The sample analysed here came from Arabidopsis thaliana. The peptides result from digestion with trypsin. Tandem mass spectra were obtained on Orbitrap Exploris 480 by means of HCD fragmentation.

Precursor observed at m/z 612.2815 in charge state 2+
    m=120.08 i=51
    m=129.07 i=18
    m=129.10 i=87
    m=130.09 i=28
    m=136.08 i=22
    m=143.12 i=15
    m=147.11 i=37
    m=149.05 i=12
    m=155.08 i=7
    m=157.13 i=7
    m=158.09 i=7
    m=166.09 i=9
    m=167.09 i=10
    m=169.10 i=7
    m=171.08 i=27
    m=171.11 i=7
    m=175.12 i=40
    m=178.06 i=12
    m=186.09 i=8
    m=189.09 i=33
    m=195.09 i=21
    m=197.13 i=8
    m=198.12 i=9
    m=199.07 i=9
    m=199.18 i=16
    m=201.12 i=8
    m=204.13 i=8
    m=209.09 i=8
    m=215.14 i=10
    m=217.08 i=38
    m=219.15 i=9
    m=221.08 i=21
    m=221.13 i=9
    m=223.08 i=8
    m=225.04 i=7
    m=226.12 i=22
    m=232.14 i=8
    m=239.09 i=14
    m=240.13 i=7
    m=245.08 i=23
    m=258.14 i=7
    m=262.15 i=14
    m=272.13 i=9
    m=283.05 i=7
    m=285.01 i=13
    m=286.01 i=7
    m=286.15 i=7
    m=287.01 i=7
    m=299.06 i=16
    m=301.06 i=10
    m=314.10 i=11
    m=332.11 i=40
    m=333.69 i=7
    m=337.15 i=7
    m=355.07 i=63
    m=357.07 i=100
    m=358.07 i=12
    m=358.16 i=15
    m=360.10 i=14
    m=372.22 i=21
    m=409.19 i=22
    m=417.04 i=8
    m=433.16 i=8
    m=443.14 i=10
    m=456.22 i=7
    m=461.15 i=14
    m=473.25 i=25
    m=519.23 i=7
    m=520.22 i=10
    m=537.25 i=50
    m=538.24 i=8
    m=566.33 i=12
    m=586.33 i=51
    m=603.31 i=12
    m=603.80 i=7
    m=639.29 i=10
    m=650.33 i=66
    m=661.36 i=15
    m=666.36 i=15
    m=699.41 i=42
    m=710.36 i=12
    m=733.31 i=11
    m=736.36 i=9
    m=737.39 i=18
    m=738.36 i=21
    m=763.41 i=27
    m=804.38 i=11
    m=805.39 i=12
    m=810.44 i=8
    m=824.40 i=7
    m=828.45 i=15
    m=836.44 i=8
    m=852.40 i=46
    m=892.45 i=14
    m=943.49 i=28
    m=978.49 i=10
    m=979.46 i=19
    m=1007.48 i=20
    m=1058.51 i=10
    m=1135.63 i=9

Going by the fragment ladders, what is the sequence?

The precursor, m/z 612.2815 with charge state 2+, has neutral mass 1222.548 Da.

Reading the y ions from the C-terminus, with water plus a proton (19.018) as the start:
y1 175.12: +156.10 = R
y2 262.15: +87.03 = S
y3 409.19: +147.04 = M(+15.99)
y4 537.25: +128.06 = Q
y5 650.33: +113.08 = L/I
y6 763.41: +113.08 = L/I
y7 892.45: +129.04 = E
y8 1007.48: +115.03 = D
Whole peptide (MH+) minus the last y ion: 216.08 = possibly C + L/I, or D + T, or E + S

Series: b; read from: N-terminus; start: a proton (1.007):
b2 217.08: +216.07 = possibly D + T, or E + S
b3 332.11: +115.03 = D
b4 461.15: +129.04 = E

Reading, N- to C-terminus: [gap 216.07]DELLQM(+15.99)SR (unresolved stretches are given as masses). Mass does not tell L from I, so L stands for either.

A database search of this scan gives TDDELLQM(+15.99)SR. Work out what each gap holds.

TD weighs 216.075, for the gap of 216.07.
Its calculated mass is 1222.550 Da, and the precursor gives 1222.548.

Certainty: high
Interpreted peaks:
- y1-NH3, 158.09
- y1, 175.12
- a2, 189.09
- b2-H2O, 199.07
- b2, 217.08
- y2, 262.15
- b3-H2O, 314.10
- b3, 332.11
- internal DEL, 358.16
- internal DDE, 360.10
- y3, 409.19
- b4-H2O, 443.14
- b4, 461.15
- y4-CH4SO, 473.25
- y4-H2O, 519.23
- y4, 537.25
- y5-CH4SO, 586.33
- y5, 650.33
- y6-CH4SO, 699.41
- y6, 763.41
- y7-CH4SO, 828.45
- y7, 892.45
- y8-CH4SO, 943.49
- y8, 1007.48
- y9-CH4SO, 1058.51